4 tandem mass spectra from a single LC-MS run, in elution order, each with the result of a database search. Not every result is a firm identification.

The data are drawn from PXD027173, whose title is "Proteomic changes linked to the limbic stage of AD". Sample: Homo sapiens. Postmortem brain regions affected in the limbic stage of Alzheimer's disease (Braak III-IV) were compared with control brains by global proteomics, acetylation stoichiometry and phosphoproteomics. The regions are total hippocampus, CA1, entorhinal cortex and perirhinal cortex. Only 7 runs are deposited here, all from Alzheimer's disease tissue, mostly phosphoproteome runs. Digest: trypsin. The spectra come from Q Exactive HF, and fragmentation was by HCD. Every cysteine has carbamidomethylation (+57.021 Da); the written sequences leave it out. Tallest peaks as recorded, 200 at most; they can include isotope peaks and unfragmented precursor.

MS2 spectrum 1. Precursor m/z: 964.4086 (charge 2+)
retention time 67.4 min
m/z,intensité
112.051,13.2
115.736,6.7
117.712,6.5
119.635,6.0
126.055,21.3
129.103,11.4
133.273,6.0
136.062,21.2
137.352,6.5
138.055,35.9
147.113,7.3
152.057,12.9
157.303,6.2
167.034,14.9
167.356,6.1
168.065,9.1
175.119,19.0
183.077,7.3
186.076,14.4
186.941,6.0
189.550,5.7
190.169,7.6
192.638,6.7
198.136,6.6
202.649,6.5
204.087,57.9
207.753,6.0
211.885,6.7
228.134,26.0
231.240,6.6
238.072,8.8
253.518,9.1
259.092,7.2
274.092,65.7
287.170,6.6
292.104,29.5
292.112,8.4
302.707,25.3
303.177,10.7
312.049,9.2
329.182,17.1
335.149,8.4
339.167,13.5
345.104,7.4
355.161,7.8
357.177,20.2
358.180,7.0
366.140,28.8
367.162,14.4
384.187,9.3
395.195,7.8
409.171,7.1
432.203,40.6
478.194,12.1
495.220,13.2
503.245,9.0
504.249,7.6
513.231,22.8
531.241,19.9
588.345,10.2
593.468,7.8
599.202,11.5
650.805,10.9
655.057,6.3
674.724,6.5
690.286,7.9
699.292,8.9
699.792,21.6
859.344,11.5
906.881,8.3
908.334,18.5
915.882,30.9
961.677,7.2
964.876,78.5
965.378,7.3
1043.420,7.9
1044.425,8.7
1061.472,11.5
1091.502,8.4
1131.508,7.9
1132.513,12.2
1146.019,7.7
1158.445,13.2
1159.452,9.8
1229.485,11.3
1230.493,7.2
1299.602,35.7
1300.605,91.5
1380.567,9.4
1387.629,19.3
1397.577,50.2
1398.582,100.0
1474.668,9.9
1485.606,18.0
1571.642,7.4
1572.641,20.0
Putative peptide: AGVESSPAADTTELS(+79.97)PCR
How sure: 98%
Modified residues: phosphorylation on S15
Calculated mass: 1926.8030 Da
Peak assignments:
y12 1397.577
y3 432.203
y12-H3PO4 1299.602
b3 228.134
b6-H2O 513.231
b4 357.177
b6 531.241
y1 175.119
a4 329.182
b4-H2O 339.167
y9 1158.445
y4 599.202
y10 1229.485
y9 M+1 1159.452
a6 503.245
y12++ 699.292
y8 M+1 1044.425
y2 335.149
y8 1043.420
y10-H3PO4 1131.508
y12-H2O++ 690.286
internal PAAD 355.161
y14 1571.642
y10 M+1 1230.493
b4 M+1 358.180

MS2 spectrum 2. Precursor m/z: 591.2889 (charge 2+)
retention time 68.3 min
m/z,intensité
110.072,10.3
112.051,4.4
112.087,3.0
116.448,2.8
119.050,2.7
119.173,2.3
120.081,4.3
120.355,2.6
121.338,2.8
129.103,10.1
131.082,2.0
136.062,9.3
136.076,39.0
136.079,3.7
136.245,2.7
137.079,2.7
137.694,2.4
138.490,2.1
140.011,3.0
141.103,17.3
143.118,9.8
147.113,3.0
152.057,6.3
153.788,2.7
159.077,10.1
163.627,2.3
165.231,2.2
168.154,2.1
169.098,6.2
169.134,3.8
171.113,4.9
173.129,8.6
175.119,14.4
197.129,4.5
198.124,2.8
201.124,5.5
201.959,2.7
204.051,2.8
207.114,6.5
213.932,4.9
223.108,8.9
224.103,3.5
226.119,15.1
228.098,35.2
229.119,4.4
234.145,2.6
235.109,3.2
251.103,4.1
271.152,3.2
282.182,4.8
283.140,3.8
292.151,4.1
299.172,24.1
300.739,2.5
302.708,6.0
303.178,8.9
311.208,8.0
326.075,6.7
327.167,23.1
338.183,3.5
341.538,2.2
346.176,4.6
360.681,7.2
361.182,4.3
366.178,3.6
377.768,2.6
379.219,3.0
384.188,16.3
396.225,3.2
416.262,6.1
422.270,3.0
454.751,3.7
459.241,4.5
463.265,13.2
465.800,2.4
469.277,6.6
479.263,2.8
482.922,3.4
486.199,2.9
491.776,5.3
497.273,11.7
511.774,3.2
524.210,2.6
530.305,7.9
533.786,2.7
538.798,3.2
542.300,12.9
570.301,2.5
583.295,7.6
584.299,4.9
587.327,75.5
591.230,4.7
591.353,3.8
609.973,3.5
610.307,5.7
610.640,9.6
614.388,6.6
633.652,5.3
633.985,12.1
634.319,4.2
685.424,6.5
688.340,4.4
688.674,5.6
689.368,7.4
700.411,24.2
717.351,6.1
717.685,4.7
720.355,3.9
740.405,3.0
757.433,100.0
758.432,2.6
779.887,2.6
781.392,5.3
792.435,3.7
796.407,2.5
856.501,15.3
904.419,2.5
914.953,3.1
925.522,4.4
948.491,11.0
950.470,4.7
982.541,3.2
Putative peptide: TGS(+79.97)VGIGNLQR
How sure: 99%
Modified residues: phosphorylation on S3
Calculated mass: 1180.5602 Da
Peak assignments:
y7 757.433
y5 587.327
b3-H3PO4 228.098
y6 700.411
b4-H3PO4 327.167
b5-H3PO4 384.188
y8 856.501
y1 175.119
y9-H3PO4++ 463.265
prec-H3PO4++ 542.300
b6-H3PO4 497.273
b2 159.077
internal GI-CO 143.118
y2 303.178
y4 530.305
b3 326.075
y3 416.262
y10-H3PO4++ 491.776
internal GI 171.113
y9-H3PO4 925.522
y10-H3PO4 982.541
y7-NH3 740.405
immonium R-NH3 112.087
y7++ 379.219
y7 M+1 758.432
y5-NH3 570.301
a2 131.082

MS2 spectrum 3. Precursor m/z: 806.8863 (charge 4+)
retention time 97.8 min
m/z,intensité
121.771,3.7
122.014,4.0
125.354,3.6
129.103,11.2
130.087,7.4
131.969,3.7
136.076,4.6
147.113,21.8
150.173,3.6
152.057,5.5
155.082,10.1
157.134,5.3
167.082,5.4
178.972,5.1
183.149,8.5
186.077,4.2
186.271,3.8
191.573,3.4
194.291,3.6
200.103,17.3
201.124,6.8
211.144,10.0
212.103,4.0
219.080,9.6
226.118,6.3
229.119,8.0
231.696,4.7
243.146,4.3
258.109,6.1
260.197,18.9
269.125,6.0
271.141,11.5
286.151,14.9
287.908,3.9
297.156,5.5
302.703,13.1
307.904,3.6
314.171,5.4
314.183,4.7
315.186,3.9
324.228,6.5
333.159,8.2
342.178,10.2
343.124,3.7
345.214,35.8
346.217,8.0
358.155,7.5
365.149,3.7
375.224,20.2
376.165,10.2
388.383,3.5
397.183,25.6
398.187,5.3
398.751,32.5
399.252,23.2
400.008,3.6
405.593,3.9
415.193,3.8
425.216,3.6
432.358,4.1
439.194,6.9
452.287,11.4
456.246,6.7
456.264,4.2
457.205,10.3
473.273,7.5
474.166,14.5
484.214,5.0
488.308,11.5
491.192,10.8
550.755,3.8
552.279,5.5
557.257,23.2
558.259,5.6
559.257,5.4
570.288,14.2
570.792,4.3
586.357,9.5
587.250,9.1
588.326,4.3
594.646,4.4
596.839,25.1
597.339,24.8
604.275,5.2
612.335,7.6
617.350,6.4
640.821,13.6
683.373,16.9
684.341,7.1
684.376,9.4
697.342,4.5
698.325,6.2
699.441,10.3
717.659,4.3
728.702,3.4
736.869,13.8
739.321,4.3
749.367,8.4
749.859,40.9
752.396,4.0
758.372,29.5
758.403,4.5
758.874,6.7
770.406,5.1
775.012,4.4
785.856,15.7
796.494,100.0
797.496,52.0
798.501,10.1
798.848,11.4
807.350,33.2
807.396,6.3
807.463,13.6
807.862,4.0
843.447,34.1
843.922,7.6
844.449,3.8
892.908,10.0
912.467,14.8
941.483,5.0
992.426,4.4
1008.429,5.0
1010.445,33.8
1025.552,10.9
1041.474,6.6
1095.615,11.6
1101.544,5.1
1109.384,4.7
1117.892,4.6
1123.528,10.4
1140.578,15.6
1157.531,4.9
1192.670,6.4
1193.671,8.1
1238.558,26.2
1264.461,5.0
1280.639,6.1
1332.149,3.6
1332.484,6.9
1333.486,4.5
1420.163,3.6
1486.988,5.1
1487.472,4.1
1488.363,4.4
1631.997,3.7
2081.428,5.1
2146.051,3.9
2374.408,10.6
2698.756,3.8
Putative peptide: GAAAADLLSSS(+79.97)PESQHGGTQSPGGGQPLLQPTK
How sure: 40%
Could also be: GAAAADLLSSSPESQHGGTQS(+79.97)PGGGQPLLQPTK (25%); GAAAADLLSSSPES(+79.97)QHGGTQSPGGGQPLLQPTK (10%); GAAAADLLSS(+79.97)SPESQHGGTQSPGGGQPLLQPTK (10%); other (15%)
Localization is not certain.
Peak assignments (top candidate):
y7 796.494
y7 M+1 797.496
y3 345.214
y7++ 398.751
internal PGGGQ 397.183
y12++ 596.839
y12++ M+1 597.339
y7++ M+1 399.252
y1 147.113
b3 200.103
b8 683.373
b7 570.288
y11 1095.615
b4 271.141
internal QPLL 452.287
y1-H2O 129.103
b6 457.205
y6 699.441
b5 342.178
y7 M+2 798.501
y5 586.357
b8 M+1 684.376
y12 M+1 1193.671
y3 M+1 346.217
y4 473.273
y1-NH3 130.087
b6-H2O 439.194
y4-NH3 456.246
internal PLL 324.228
y12 1192.670
internal AAD 258.109
internal PGGG 269.125
b7-H2O 552.279
internal PGGGQ M+1 398.187
b9 770.406
b21-NH3++ 1008.429
a5 314.183
y12-NH3++ 588.326
a4 243.146
b9-H2O 752.396
internal PGG 212.103

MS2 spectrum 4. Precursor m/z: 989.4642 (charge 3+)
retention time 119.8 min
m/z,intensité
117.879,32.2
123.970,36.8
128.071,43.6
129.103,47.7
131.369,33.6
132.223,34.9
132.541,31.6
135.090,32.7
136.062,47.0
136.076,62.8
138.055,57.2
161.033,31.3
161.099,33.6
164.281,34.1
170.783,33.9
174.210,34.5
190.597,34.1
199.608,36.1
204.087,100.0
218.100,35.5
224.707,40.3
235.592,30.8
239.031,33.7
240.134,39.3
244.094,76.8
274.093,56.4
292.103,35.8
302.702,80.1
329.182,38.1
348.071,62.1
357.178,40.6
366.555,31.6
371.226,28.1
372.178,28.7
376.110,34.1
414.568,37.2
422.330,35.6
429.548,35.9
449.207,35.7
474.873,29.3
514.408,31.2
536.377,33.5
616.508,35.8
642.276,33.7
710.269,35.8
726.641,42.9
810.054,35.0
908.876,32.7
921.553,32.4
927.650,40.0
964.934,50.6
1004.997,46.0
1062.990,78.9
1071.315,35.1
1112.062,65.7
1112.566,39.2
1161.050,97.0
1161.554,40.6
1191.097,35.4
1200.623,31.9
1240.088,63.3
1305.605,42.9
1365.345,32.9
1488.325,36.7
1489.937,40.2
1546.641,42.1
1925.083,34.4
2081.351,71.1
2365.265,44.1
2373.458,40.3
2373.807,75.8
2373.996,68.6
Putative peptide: QDIMGTPVPETTLYHTFQQSS(+79.97)LQHK
How sure: 30%
Could also be: QDIMGTPVPETTLYHTFQQS(+79.97)SLQHK (20%); QDIMGTPVPETTLYHT(+79.97)FQQSSLQHK (5%); other (45%)
Localization is not certain.
Peak assignments (top candidate):
y19++ 1161.050
y17++ 1062.990
b2 244.094
y19-H3PO4++ 1112.062
y21++ 1240.088
immonium Y 136.076
y1-H2O 129.103
y22++ 1305.605
b3 357.178
y19++ M+1 1161.554
y19-H3PO4++ M+1 1112.566
a3 329.182
y21-H3PO4++ 1191.097